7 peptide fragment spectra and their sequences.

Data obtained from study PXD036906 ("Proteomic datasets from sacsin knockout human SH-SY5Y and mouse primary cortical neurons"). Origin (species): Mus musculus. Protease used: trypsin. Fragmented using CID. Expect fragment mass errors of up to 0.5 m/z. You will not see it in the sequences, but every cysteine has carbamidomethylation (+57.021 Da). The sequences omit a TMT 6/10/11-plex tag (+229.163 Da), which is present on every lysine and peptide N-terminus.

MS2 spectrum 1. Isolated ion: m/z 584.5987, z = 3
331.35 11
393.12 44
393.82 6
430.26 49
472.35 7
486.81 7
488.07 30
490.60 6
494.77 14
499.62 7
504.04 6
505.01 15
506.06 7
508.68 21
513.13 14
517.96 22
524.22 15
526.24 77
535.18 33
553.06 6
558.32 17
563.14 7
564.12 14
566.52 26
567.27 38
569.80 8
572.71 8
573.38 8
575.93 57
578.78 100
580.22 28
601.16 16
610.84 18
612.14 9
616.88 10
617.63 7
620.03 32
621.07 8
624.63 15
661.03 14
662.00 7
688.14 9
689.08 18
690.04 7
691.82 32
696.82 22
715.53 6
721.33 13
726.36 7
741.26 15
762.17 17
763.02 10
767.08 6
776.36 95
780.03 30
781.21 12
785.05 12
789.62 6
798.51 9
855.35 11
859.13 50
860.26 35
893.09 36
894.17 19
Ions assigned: y4+ (661.03) | y5+ +T (762.17) | y6+ +P (859.13) | y6++ (430.26) | y8++ +CL (566.52) | b2+ +CD (505.01) | b3+ +D (620.03) | b4+ +C (780.03) | b5+ +L (893.09) | p-H2O+++ (578.78) | b3+ iso1 (621.07) | y4+ iso1 (662.00) | y5+ iso1 (763.02) | b4+ iso1 (781.21) | y6+ iso1 (860.26) | b5+ iso1 (894.17)
Rank 1: CDDCLPTHYWR
Posterior probability: 0.99
Modified residues: only the fixed ones
Molecular formula: C73[13C]4H111N20[15N]O22S2
Calculated monoisotopic mass: 1750.7759 Da
Organism: Mus musculus
Order not fixed by the main ion series: C1-D2, H8-R11

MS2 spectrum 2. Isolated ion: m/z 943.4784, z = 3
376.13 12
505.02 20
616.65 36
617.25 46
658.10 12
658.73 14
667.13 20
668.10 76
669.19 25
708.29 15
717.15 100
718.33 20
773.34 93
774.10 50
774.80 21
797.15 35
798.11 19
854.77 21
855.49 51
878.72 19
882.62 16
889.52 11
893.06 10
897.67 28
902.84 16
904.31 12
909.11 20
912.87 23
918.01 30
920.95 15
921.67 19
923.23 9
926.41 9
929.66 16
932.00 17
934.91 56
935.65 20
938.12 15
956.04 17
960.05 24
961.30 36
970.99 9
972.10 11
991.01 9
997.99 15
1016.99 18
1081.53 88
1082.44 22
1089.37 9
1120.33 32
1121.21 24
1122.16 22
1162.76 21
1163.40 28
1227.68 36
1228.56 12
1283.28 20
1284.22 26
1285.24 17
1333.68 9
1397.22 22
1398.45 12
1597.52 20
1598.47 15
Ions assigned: y1+ +K (376.13) | y2+ +E (505.02) | y3+ +Y (668.10) | y4+ +E (797.15) | y5+ +Y (960.05) | y6+ +C (1120.33) | y7+ +Y (1283.28) | y12++ (920.95) | b8++ (617.25) | b9++ +T (667.13) | b10++ +V (717.15) | b11++ +L (773.34) | b12++ +Y (854.77) | b13++ +C (934.91) | b16++ +YEY (1162.76) | b9-H2O++ (658.10) | a7+ (1089.37) | y3+ iso1 (669.19) | y4+ iso1 (798.11) | y6+ iso1 (1121.21)
Rank 1: RFNIVEEDTVLYCYEYEK
Posterior probability: 0.99
Modified residues: only the fixed ones
Molecular formula: C123[13C]8H196N26[15N]2O39S
Calculated monoisotopic mass: 2827.4144 Da
Organism: Mus musculus
Order not fixed by the main ion series: R1-E6, E7-D8

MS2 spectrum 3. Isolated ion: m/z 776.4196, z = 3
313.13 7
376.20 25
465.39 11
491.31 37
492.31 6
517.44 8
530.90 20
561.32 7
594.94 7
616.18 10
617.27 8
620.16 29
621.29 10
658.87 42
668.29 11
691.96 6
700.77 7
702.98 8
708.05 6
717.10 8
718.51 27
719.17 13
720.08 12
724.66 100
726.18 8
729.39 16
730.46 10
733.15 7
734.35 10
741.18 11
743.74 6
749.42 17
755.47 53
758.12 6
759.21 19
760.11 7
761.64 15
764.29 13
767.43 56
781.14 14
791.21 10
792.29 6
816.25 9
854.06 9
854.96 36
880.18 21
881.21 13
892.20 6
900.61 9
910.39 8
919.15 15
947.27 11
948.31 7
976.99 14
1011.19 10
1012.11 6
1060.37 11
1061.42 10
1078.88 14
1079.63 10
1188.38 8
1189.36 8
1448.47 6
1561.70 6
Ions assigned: y1+ +K (376.20) | y2+ +D (491.31) | y3+ +E (620.16) | y4+ +M[+15.9949] (767.43) | y5+ +L (880.18) | y6+ +M (1011.19) | b3+ +SSL (517.44) | b4+ +V (616.18) | b5+ +L (729.39) | b6+ +S (816.25) | b7+ +M (947.27) | b8+ +L (1060.37) | b8++ (530.90) | b9+ +Q (1188.38) | b9++ (594.94) | b10++ +Q (658.87) | b11++ +M (724.66) | b12++ +L (781.14) | b14++ +M[+15.9949]E (919.15) | b15++ +D (976.99) | y4-H2O+ (749.42) | y2+ iso1 (492.31) | y3+ iso1 (621.29) | y5+ iso1 (881.21) | b7+ iso1 (948.31) | y6+ iso1 (1012.11)
Rank 1: SSLVLSMLQQMLM[+15.9949]EDK
Posterior probability: 0.99
Modified residues: oxidation on M13
Molecular formula: C94[13C]8H177N21[15N]2O31S3
Calculated monoisotopic mass: 2326.2352 Da
Organism: Mus musculus
Order not fixed by the main ion series: S1-L3

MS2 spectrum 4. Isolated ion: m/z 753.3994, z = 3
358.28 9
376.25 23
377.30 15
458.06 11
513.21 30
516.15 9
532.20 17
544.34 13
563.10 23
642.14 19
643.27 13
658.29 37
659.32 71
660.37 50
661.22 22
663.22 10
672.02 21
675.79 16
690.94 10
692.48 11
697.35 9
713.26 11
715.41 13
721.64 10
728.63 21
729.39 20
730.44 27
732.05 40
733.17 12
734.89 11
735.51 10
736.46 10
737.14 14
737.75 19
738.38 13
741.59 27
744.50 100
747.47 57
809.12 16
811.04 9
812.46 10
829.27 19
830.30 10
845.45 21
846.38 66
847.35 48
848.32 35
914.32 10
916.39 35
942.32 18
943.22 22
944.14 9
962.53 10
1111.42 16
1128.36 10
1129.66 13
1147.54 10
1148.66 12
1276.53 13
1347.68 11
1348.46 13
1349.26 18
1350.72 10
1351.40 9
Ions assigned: y1+ +K (376.25) | y2+ +H (513.21) | y3+ +E (642.14) | y4+ +A (713.26) | y6+ +SN (914.32) | y10++ (672.02) | y11++ +S (715.41) | b3+ +TNS (532.20) | b6+ +PSI (829.27) | b7+ +S (916.39) | b14++ (809.12) | b16++ +EH (942.32) | p-H2O+++ (747.47) | b6+ iso1 (830.30)
Rank 1: TNSPSISPSMLSNAEHK
Posterior probability: 0.99
Modified residues: only the fixed ones
Molecular formula: C90[13C]8H162N24[15N]2O32S
Calculated monoisotopic mass: 2257.1778 Da
Organism: Mus musculus
Order not fixed by the main ion series: T1-S3, P4-I6, P8-L11, S12-N13

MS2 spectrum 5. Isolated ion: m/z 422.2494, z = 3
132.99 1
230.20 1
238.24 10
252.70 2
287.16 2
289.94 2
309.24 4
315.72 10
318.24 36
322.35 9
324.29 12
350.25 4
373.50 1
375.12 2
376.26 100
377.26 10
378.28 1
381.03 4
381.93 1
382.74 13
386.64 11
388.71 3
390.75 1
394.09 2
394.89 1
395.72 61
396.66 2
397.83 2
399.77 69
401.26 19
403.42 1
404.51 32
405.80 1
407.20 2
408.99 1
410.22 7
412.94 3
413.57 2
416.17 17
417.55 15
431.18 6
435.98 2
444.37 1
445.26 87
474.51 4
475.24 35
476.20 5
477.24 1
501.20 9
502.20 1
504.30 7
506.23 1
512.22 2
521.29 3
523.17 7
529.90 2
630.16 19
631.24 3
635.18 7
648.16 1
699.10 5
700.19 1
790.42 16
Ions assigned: y1+ +K (376.26) | y2+ +V (475.24) | y2++ (238.24) | y3+ +C (635.18) | y3++ (318.24) | y4++ +E (382.74) | b3+ +ATV (501.20) | b4+ +E (630.16) | b4++ (315.72) | b5+ +C (790.42) | b5++ (395.72) | b6++ +V (445.26) | b5-H2O++ (386.64) | p-H2O+++ (416.17) | y1+ iso1 (377.26) | y2+ iso1 (476.20) | b3+ iso1 (502.20) | b4+ iso1 (631.24)
Rank 1: ATVECVK
Posterior probability: 0.85
Modified residues: only the fixed ones
Molecular formula: C49[13C]8H99N11[15N]2O16S
Calculated monoisotopic mass: 1263.7263 Da
Organism: Mus musculus
Order not fixed by the main ion series: A1-V3

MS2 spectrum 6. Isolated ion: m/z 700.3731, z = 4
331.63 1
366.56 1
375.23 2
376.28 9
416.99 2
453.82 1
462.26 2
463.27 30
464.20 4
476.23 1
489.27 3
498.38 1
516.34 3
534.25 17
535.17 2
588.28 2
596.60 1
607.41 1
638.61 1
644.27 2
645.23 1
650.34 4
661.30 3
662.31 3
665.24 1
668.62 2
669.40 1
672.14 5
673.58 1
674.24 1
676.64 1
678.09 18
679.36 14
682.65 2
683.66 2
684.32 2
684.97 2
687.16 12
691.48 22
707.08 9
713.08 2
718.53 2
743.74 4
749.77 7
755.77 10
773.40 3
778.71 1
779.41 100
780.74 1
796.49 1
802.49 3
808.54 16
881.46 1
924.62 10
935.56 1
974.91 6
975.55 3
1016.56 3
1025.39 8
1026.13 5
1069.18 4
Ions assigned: y1+ +K (376.28) | y2+ +S (463.27) | y3+ +A (534.25) | y4+ +Q (662.31) | b11++ (718.53) | b15++ (974.91) | b16++ +T (1025.39) | b17++ +S (1069.18) | y3-H2O+ (516.34) | b16-H2O++ (1016.56) | y12-H2O++ or y19-H2O+++ (779.41) | b14++ or b6+ (924.62) | y2+ iso1 (464.20) | y3+ iso1 (535.17)
Rank 1: NTYSQTALDIVHQFTTSQASK
Posterior probability: 0.90
Modified residues: only the fixed ones
Molecular formula: C117[13C]8H198N30[15N]2O40
Calculated monoisotopic mass: 2797.4652 Da
Organism: Mus musculus
Order not fixed by the main ion series: N1-V11, H12-T15

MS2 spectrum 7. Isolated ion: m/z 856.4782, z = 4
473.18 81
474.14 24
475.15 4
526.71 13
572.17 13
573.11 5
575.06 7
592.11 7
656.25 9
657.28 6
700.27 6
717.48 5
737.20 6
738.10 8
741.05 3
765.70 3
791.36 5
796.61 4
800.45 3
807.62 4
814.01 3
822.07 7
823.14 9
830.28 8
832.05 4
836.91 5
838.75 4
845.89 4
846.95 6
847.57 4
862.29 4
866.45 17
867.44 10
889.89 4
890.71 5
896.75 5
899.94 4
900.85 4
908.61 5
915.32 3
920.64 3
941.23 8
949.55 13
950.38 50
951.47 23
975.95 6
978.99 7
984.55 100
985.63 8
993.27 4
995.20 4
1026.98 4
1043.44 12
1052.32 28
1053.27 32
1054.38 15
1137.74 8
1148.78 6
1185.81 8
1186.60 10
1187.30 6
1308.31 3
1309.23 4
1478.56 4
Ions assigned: y2+ +PK (473.18) | y3+ +V (572.17) | y4+ +Q (700.27) | y19++ (1186.60) | b4+ (656.25) | b6+ +PI (866.45) | b7++ +W (526.71) | y2+ iso1 (474.14) | y3+ iso1 (573.11) | b6+ iso1 (867.44)
Rank 1: ILSIPIWPPNLGISQNCVYEAQQVPK
Posterior probability: 0.90
Modified residues: only the fixed ones
Molecular formula: C152[13C]8H254N36[15N]2O42S
Calculated monoisotopic mass: 3421.8838 Da
Organism: Mus musculus
Order not fixed by the main ion series: I1-I4, P5-I6, P8-Q22, P25-K26